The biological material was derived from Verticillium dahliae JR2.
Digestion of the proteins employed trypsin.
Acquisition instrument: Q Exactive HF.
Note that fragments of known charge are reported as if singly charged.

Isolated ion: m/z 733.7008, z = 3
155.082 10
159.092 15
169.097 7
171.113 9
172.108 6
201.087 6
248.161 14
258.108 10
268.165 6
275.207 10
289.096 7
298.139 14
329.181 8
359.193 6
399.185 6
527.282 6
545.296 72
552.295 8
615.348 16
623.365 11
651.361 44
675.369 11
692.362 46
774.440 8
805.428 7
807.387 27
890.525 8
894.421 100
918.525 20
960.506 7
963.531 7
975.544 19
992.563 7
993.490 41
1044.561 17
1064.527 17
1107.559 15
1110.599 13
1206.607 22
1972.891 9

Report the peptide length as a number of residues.
Residue count: 21.

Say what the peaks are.
248.161 is y2, 545.296 is y5, 692.362 is y6, 807.387 is y7, 894.421 is y8, 993.490 is y9, 1064.527 is y10, 155.082 is b2, 268.165 is b3, 552.295 is b5, 651.361 is b6, 805.428 is b8, 918.525 is b9, 975.544 is b10, 1206.607 is b12, 359.193 is y3-H2O, 527.282 is y5-H2O, 623.365 is a6, 890.525 is a9, 169.097 is internal PA, 171.113 is internal GL, 201.087 is internal AE, 289.096 is internal GC[Carbamidomethyl]A, 298.139 is internal PAE, 399.185 is internal PAET

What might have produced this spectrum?
GPLFHVPGLGC[Carbamidomethyl]AVSDFPAETK
Confidence: 0.99

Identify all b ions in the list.
b2, b3, b5, b6, b8, b9, b10 and b12.

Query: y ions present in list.
y2, y5, y6, y7, y8, y9 and y10.

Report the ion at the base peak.
Assignment for m/z 894.421: y8, i.e. the last 8 residues (SDFPAETK), charge 1+.

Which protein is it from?
Peptide hydrolase (BJF96_g2107, A0A2J8CBT3), residues 121 to 141.